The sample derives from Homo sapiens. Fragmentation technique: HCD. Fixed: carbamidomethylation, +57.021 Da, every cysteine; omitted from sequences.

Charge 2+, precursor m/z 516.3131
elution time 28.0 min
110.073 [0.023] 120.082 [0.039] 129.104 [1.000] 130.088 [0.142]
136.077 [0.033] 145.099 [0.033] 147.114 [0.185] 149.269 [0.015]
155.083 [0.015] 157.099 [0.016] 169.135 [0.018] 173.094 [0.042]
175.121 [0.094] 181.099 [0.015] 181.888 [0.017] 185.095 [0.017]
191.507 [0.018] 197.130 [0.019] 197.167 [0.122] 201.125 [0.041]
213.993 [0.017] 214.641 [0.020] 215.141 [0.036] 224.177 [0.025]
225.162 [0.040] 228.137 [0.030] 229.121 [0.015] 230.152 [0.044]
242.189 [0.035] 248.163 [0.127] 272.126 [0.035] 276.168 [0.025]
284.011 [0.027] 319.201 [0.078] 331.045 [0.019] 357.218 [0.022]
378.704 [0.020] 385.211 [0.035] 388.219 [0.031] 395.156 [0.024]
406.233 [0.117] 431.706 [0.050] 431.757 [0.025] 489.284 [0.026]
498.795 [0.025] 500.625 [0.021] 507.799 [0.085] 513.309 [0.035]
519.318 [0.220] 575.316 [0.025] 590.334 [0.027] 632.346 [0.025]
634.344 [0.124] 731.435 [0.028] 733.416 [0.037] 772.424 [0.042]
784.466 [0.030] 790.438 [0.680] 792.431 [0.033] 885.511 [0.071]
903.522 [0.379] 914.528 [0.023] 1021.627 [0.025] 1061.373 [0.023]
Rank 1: KLGVDISATK (confidence 0.99)
Molecular formula: C45H82N12O15
Precursor mass error: +9.1 ppm
Intensity explained: 79%
Protein match: Phenylalanine--tRNA ligase beta subunit (FARSB, Q9NSD9)
Protein positions: 426-435
Taxon: Homo sapiens
Interpreted peaks: 129.10 y1-18, 790.44 y8, 903.52 y9, 519.32 y5, 147.11 y1, 130.09 y1-17, 248.16 y2, 634.34 y6, 406.23 y4, 507.80 parent-17^2, 319.20 y3, 885.51 b9, 230.15 y2-18, 772.42 y8-18, 173.09 int. AT, 201.13 int. IS, 225.16 b2-17, 733.42 y7, 272.13 int. GVD, 385.21 int. LGVD, 242.19 b2, 513.31 b5, 145.10 int. AT-28, 388.22 y4-18, 784.47 b8, 224.18 b2-18, 357.22 b7^2, 157.10 int. GV, 229.12 int. DI, 155.08 int. AT-18